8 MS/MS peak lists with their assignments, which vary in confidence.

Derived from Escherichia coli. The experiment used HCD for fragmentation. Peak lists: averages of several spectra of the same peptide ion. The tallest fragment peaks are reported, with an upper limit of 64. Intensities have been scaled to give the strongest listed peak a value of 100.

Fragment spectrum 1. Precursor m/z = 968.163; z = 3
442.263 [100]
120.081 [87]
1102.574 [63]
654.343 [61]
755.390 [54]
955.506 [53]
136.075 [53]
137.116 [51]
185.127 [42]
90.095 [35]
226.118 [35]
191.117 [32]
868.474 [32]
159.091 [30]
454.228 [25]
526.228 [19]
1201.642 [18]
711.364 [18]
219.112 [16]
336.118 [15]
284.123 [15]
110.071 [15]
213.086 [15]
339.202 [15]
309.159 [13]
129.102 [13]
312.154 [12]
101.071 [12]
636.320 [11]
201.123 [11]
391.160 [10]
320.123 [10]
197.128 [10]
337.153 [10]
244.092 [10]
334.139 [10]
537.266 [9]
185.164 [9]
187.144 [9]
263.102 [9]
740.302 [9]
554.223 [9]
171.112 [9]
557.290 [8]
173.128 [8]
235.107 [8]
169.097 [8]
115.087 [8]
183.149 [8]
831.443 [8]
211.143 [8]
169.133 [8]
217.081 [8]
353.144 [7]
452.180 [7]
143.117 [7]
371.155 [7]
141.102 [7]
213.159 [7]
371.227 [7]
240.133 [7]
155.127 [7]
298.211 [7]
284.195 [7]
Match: AFDGYWGTK[+8.0142]PQIDTLVFSITPDASVR[+10.0083]
Certainty: 0.99
Modified residues: a heavy SILAC label on K9 and a heavy SILAC label on R26
Peak labels: 185.127 -> y1, 284.195 -> y2, 371.227 -> y3, 442.263 -> y4, 557.290 -> y5, 654.343 -> y6, 755.390 -> y7, 868.474 -> y8, 955.506 -> y9, 1102.574 -> y10, 1201.642 -> y11, 219.112 -> b2, 334.139 -> b3, 391.160 -> b4, 554.223 -> b5, 740.302 -> b6, 191.117 -> a2, 526.228 -> a5, 173.128 -> internal SI-28, 185.164 -> internal LV-28, 201.123 -> internal SI, 213.086 -> internal PD, 213.159 -> internal LV, 217.081 -> internal DT, 226.118 -> internal PQ, 235.107 -> internal FS, 263.102 -> internal FD, 284.123 -> internal PDA, 320.123 -> internal FDG, 336.118 -> internal DGY, 339.202 -> internal PQI, 371.155 -> internal PDAS, 454.228 -> internal PQID, 101.071 -> immonium Q, 120.081 -> immonium F, 136.075 -> immonium Y, 159.091 -> immonium W

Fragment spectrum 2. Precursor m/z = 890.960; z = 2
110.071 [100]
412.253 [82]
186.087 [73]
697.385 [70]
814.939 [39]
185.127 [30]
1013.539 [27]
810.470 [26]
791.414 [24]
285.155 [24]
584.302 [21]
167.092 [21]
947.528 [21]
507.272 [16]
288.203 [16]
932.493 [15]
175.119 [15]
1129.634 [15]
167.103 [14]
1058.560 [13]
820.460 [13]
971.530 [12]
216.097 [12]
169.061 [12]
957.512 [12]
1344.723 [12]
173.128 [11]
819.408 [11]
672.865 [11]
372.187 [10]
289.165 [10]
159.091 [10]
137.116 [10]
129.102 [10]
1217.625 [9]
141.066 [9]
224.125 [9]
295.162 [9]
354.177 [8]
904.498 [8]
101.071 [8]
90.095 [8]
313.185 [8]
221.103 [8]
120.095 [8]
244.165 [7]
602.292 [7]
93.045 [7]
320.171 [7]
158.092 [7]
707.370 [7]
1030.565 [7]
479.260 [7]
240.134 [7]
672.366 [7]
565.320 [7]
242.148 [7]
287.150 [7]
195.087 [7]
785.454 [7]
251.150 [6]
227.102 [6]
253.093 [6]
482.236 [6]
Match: ANVSQVM[+57.0215]HIIGDVAGR[+57.0215]
Certainty: 0.80
Competing matches: ANVSQVMH[+57.0215]IIGDVAGR[+57.0215] - 0.05
Too few site-determining ions to place the modification firmly.
Peak labels (first sequence): 289.165 -> y2, 186.087 -> b2, 285.155 -> b3, 372.187 -> b4, 169.061 -> b2-17, 354.177 -> b4-18, 482.236 -> b5-18, 158.092 -> a2, 101.071 -> immonium Q, 110.071 -> immonium H

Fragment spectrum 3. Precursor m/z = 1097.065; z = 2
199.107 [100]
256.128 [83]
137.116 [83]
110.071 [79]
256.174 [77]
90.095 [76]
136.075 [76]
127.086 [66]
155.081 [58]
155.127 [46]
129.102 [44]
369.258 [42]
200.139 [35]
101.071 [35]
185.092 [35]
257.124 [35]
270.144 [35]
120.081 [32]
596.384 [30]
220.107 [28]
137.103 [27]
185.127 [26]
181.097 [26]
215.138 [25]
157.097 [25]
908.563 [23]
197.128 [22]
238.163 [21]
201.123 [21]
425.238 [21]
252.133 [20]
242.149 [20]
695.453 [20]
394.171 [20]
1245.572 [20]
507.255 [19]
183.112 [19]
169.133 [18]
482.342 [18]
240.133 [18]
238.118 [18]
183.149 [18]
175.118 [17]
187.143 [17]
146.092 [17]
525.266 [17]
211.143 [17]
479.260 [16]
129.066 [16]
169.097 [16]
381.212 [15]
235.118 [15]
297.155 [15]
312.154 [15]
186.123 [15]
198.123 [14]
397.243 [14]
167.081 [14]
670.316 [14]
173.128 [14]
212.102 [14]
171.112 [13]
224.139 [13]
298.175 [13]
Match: GPM[+57.0215]SS[+57.0215]LYGSDALGGVVNIITK
Certainty: 0.40
Competing matches: GPMSS[+57.0215]LYGSD[+57.0215]ALGGVVNIITK - 0.10; [+57.0215]-GPMSS[+57.0215]LYGSDALGGVVNIITK - 0.05; none of these - 0.45
Too few site-determining ions to place the modification firmly.
Peak labels (first sequence): 155.081 -> b2, 129.102 -> y1-18, 127.086 -> a2, 136.075 -> immonium Y

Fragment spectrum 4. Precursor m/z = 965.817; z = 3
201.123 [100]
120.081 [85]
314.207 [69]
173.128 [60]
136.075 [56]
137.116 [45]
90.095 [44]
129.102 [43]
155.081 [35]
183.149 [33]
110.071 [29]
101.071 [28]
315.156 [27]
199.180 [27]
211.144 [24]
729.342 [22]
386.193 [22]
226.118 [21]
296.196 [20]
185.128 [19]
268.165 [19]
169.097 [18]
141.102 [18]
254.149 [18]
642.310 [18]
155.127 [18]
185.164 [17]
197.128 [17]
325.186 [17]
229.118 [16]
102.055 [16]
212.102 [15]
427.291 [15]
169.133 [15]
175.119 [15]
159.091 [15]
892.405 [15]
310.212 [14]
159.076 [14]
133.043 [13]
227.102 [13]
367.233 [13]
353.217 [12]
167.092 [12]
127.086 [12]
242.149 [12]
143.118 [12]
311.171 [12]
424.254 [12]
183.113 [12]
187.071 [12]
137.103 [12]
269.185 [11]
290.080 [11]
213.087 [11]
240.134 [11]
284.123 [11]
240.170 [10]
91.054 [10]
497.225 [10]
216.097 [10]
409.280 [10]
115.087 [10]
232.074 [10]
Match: SILILGAGPIVIGQAC[+57.0215]E[+57.0215]FD[+57.0215]YSGAQACK
Certainty: 0.40
Competing matches: SILILGAGPIVIGQAC[+57.0215]E[+57.0215]FDYSGAQACK[+57.0215] - 0.05; SILILGAGPIVIGQAC[+57.0215]EFD[+57.0215]YSGAQACK[+57.0215] - 0.05; AAQEDILKAYEAYDFHEVVQRLMR - 0.05; none of these - 0.45
Peak labels (first sequence): 201.123 -> b2, 314.207 -> b3, 427.291 -> b4, 129.102 -> y1-18, 183.113 -> b2-18, 296.196 -> b3-18, 409.280 -> b4-18, 173.128 -> a2, 216.097 -> internal SGA, 226.118 -> internal AGP, 242.149 -> internal LGA, 268.165 -> internal GPI, 310.212 -> internal PIV, 367.233 -> internal GPIV, 101.071 -> immonium Q, 120.081 -> immonium F, 133.043 -> immonium C(cam), 136.075 -> immonium Y

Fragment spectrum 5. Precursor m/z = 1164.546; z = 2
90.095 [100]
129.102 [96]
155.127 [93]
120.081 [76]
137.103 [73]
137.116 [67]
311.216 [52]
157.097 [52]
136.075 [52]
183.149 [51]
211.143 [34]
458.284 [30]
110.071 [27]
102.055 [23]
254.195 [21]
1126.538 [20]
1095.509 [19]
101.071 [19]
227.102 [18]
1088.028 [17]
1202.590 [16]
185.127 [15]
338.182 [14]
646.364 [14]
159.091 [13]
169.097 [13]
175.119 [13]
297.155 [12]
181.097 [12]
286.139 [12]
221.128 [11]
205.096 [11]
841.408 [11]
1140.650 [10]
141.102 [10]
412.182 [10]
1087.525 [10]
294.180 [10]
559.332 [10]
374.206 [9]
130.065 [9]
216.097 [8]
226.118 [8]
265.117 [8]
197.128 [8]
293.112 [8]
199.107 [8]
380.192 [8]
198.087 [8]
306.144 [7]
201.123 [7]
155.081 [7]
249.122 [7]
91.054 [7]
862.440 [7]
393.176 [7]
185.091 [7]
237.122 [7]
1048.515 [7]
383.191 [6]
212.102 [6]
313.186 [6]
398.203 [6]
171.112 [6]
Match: GVEPIYETM[+57.0215]PGWSE[+57.0215]STFGVK
Certainty: 0.35
Competing matches: GVEPIYE[+57.0215]TM[+57.0215]PGWSESTFGVK - 0.25; none of these - 0.40
Too few site-determining ions to place the modification firmly.
Peak labels (first sequence): 157.097 -> b2, 286.139 -> b3, 383.191 -> b4, 129.102 -> a2, 306.144 -> internal TFG, 374.206 -> internal PIY, 393.176 -> internal STFG, 102.055 -> immonium E, 120.081 -> immonium F, 136.075 -> immonium Y, 159.091 -> immonium W

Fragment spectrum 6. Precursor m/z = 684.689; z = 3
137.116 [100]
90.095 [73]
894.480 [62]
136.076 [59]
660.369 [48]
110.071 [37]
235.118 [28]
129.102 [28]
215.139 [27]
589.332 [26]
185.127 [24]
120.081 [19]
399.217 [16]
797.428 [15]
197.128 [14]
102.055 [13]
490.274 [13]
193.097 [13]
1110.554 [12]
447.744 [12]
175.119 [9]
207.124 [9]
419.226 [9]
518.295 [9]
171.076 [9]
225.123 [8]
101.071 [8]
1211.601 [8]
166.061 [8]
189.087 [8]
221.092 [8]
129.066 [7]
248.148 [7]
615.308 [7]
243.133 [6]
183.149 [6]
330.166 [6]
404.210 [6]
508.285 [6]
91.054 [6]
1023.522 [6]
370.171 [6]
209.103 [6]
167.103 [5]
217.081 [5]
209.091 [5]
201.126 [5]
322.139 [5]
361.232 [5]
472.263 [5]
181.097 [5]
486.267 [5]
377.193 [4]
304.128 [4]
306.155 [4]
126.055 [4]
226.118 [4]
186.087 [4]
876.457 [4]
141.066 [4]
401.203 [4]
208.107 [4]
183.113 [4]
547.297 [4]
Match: ELK[+8.0142]ELGYTSEPHAAVAYR[+10.0083]
Certainty: 0.99
Modified residues: a heavy SILAC label on K3 and a heavy SILAC label on R18
Peak labels: 185.127 -> y1, 419.226 -> y3, 518.295 -> y4, 589.332 -> y5, 660.369 -> y6, 797.428 -> y7, 399.217 -> y7^2+, 894.480 -> y8, 447.744 -> y8^2+, 1023.522 -> y9, 1110.554 -> y10, 1211.601 -> y11, 243.133 -> b2, 508.285 -> b4, 225.123 -> b2-18, 361.232 -> b3-18, 490.274 -> b4-18, 102.055 -> a1, 215.139 -> a2, 171.076 -> internal TS-18, 189.087 -> internal TS, 193.097 -> internal GY-28, 207.124 -> internal PH-28, 209.103 -> internal HA, 217.081 -> internal SE, 221.092 -> internal GY, 235.118 -> internal PH, 304.128 -> internal GYT-18, 306.155 -> internal PHA, 322.139 -> internal GYT, 377.193 -> internal PHAA, 547.297 -> internal PHAAVA, 110.071 -> immonium H, 136.076 -> immonium Y

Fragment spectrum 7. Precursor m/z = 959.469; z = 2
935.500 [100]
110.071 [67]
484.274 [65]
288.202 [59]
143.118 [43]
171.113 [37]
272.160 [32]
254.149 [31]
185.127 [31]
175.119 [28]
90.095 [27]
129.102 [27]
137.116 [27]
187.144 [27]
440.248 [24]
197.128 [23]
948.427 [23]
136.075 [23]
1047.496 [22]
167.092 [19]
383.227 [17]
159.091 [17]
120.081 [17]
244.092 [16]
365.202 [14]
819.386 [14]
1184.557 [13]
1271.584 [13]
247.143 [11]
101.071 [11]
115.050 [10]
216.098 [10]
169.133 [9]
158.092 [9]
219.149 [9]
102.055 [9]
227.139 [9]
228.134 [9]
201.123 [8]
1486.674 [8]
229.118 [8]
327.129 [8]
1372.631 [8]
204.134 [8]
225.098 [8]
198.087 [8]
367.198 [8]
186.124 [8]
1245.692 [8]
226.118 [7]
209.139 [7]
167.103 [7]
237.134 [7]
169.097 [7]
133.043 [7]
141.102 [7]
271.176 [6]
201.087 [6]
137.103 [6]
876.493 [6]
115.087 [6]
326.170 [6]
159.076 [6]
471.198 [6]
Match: GITINTSHVEY[+57.0215]DTPTR[+57.0215]
Certainty: 0.55
Competing matches: AIM[+15.9949]ASDLGLNPNSAGSDIR - 0.15; none of these - 0.30
Different peptides fit this precursor.
Peak labels (first sequence): 171.113 -> b2, 272.160 -> b3, 254.149 -> b3-18, 143.118 -> a2, 102.055 -> immonium E, 110.071 -> immonium H, 136.075 -> immonium Y

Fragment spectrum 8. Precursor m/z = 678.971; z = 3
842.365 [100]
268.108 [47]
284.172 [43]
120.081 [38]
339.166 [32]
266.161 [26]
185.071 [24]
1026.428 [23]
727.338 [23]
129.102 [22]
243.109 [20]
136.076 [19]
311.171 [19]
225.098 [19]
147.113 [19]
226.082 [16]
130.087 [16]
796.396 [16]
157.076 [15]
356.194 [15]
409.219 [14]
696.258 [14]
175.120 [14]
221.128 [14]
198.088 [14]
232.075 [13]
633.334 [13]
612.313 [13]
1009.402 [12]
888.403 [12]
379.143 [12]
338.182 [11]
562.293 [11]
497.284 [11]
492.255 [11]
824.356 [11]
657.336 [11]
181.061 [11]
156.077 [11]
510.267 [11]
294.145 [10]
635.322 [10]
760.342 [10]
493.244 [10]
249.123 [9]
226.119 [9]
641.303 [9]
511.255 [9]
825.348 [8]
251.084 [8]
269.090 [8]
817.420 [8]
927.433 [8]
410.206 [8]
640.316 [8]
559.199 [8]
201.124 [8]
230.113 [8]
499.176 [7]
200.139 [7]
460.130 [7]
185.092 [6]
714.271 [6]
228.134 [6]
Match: QNLATFCQTWDDDNVHK
Certainty: 0.99
Modified residues: none
Peak labels: 147.113 -> y1, 284.172 -> y2, 497.284 -> y4, 612.313 -> y5, 727.338 -> y6, 842.365 -> y7, 243.109 -> b2, 356.194 -> b3, 129.102 -> y1-18, 130.087 -> y1-17, 266.161 -> y2-18, 824.356 -> y7-18, 225.098 -> b2-18, 226.082 -> b2-17, 338.182 -> b3-18, 339.166 -> b3-17, 409.219 -> b4-18, 410.206 -> b4-17, 510.267 -> b5-18, 511.255 -> b5-17, 657.336 -> b6-18, 760.342 -> b7-18, 888.403 -> b8-18, 200.139 -> internal NL-28, 221.128 -> internal TF-28, 228.134 -> internal NL, 230.113 -> internal QT, 232.075 -> internal CQ, 249.123 -> internal TF, 251.084 -> internal FC, 379.143 -> internal FCQ, 460.130 -> internal DDDN, 120.081 -> immonium F, 825.348 -> y7-18 iso1